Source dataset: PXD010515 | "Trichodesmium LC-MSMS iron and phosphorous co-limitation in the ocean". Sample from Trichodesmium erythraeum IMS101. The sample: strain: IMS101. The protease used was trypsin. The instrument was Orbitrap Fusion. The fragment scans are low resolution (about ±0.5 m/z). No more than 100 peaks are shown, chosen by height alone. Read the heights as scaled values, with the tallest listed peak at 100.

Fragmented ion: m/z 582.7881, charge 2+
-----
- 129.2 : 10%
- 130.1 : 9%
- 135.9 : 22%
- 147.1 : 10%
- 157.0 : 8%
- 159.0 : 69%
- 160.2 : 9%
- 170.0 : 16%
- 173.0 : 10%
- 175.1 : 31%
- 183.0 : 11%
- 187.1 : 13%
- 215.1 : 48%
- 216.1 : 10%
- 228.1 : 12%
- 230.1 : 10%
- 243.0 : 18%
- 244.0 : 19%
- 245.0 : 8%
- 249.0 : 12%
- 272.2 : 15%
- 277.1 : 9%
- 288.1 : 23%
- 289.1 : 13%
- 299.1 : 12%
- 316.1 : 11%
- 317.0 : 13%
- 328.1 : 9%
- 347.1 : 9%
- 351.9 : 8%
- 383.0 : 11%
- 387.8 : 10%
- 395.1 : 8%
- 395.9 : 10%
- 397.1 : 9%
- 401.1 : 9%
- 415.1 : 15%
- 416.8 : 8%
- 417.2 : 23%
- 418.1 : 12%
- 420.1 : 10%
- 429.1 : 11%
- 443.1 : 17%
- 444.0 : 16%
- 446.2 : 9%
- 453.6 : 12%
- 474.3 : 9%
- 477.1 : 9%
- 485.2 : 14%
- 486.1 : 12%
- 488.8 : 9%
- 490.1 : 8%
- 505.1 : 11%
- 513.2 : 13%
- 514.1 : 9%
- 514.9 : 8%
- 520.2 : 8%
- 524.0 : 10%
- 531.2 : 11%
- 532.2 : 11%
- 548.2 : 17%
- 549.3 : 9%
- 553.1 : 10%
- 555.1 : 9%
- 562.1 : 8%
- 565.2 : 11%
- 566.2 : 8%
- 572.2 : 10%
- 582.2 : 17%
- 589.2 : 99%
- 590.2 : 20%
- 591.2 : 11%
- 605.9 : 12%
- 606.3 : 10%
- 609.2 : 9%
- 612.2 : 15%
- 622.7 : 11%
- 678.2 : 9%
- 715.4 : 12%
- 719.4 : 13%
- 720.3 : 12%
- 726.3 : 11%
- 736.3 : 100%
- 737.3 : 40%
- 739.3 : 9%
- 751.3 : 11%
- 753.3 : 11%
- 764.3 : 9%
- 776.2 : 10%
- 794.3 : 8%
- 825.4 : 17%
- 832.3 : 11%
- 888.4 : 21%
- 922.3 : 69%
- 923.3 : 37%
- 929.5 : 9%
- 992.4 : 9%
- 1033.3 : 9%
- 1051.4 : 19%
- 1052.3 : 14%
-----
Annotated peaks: 175.1 -> y1 +R | 288.1 -> y2 +L | 417.2 -> y3 +E | 532.2 -> y4 +D | 589.2 -> y5 +G | 736.3 -> y6 +F | 922.3 -> y7 +W | 1051.4 -> y8 +E | 243.0 -> b2 +LE | 429.1 -> b3 +W | 157.0 -> y1-H2O | 572.2 -> y5-NH3 | 215.1 -> a2 | 401.1 -> a3 | 159.0 -> immonium W | 590.2 -> y5 isotope | 737.3 -> y6 isotope | 923.3 -> y7 isotope | 1052.3 -> y8 isotope
Possible sequences:
1) LEWFGDELR: secure
Formula: C54H77N13O16; Calculated mass: 1163.5611 Da; Precursor error: +0.4 ppm; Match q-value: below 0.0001; Neutral mass: 1163.562 Da; Order not fixed by the main ion series: none